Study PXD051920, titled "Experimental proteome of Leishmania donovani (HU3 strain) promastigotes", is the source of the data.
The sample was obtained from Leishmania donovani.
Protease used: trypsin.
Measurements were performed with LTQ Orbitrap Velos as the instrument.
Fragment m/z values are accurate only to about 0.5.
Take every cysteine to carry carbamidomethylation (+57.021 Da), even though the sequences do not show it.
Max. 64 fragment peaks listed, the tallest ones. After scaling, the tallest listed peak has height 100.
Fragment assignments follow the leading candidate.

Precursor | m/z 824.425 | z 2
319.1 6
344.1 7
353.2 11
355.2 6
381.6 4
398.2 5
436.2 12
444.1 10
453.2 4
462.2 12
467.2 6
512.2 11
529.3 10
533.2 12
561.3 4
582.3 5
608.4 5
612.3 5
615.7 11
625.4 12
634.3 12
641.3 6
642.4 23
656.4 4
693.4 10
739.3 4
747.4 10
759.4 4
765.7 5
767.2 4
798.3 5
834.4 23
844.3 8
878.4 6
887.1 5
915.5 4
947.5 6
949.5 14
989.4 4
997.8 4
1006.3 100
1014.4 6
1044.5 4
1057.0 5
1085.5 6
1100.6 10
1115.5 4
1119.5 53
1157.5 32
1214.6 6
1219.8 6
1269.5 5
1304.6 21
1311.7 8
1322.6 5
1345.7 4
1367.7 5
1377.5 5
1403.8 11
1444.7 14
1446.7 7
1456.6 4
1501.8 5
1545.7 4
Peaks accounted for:
- 319.1: y3+ +DGK
- 462.2: y4+ +E[Methyl]
- 533.2: y5+ +A
- 634.3: y6+ +T
- 747.4: y7+ +L
- 834.4: y8+ +S
- 949.5: y9+ +D
- 1006.3: y10+ +G
- 1119.5: y11+ +L
- 1304.6: y13+ +GQ
- 1403.8: y14+ +V
- 344.1: b3+ +LMV
- 529.3: b5+ +GQ
- 642.4: b6+ +L
- 1014.4: b10+
- 1115.5: b11+ +T
- 1444.7: b14+ +AE[Methyl]D
- 1501.8: b15+ +G
- 444.1: y4-H2O+
- 989.4: y10-NH3+
- 693.4: y14-H2O++
- 512.2: b5-NH3+
- 625.4: b6-NH3+
- 1311.7: b13-H2O+
Top hit: LMVGQLGDSLTAE[Methyl]DGK (probable, 90%)
Calculated mass: 1646.8185 Da | Bond coverage: 13 of 15 | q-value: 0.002 | Source protein: Endoribonuclease L-PSP (Pb5), putative (CGC20_18475, A0A3Q8ICF3) | Protein positions: 50-65 | Neutral mass: 1646.835 Da | Stretches of unproven order: L1-M2, G4-Q5